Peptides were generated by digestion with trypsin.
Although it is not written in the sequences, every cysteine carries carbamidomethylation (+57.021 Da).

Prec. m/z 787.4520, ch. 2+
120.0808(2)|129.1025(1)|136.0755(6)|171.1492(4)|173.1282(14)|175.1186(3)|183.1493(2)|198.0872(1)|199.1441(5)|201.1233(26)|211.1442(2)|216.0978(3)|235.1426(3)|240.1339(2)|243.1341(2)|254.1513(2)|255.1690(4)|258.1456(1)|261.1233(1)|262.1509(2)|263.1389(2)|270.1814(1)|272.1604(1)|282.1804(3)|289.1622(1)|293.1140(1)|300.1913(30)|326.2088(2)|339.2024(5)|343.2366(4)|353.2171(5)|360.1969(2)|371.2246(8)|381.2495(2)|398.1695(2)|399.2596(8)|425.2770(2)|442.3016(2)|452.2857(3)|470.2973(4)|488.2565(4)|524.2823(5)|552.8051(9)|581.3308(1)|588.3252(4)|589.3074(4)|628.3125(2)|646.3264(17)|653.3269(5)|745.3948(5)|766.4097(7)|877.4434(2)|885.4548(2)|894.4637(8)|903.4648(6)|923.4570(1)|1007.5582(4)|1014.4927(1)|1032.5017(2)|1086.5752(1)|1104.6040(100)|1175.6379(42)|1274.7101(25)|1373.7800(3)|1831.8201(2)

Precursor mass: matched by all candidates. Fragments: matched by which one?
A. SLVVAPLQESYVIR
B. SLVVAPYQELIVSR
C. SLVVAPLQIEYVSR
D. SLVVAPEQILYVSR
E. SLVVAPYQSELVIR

(C)

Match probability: 0.99
Fragment assignments:
* 136.0755 = immonium Y
* 171.1492 = int(VV-CO)
* 173.1282 = a2
* 175.1186 = y1
* 183.1493 = int(PL-CO)
* 199.1441 = int(VV)
* 201.1233 = b2
* 211.1442 = int(PL)
* 243.1341 = int(IE)
* 262.1509 = y2
* 270.1814 = int(VVA)
* 282.1804 = b3-H2O
* 293.1140 = int(EY)
* 300.1913 = b3
* 339.2024 = int(PLQ)
* 381.2495 = b4-H2O
* 399.2596 = b4
* 442.3016 = a5
* 452.2857 = b5-H2O
* 470.2973 = b5
* 524.2823 = y4
* 552.8051 = y9++
* 581.3308 = int(PLQIE)
* 588.3252 = y10++
* 653.3269 = y5
* 766.4097 = y6
* 877.4434 = y7-NH3
* 894.4637 = y7
* 1007.5582 = y8
* 1104.6040 = y9
* 1175.6379 = y10
* 1274.7101 = y11
* 1373.7800 = y12
Probably co-isolated: YVSQLQGFYELEGTVGTGAAGGR [z=3] - b2 263.1389, y3 289.1622, y4 360.1969, y6 488.2565, y7 589.3074, y8 646.3264, y9 745.3948, y11 903.4648, b8 923.4570, y12 1032.5017